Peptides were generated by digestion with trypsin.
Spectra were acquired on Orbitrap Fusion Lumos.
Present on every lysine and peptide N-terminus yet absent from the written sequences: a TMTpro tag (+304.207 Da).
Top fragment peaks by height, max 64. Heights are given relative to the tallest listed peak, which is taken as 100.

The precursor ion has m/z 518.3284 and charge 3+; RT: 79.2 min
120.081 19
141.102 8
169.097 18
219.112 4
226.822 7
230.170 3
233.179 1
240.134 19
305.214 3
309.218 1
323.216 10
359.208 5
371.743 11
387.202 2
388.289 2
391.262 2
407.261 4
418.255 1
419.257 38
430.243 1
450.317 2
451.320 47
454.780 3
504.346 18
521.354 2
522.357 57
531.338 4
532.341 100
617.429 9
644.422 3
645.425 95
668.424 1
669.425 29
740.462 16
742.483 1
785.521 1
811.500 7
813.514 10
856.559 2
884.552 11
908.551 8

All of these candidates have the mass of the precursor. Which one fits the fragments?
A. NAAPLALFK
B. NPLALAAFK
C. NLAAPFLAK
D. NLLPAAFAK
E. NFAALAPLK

D, that is, NLLPAAFAK. Per candidate, the matched b and y ions number 3 for A, 6 for B, 4 for C, 13 for D and 2 for E.

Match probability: 99%
Fragment ions: imm F (120.081) | int. PA-CO (141.102) | int. PA (169.097) | int. AF (219.112) | int. PAA (240.134) | tag ion (305.214) | int. PAAF (387.202) | a1 (391.262) | b1 (419.257) | y1 (451.320) | y6++ (454.780) | a2 (504.346) | y2 (522.357) | b2 (532.341) | a3 (617.429) | b3 (645.425) | y3 (669.425) | y4 (740.462) | b4 (742.483) | a5 (785.521) | y5 (811.500) | b5 (813.514) | a6 (856.559) | b6 (884.552) | y6 (908.551)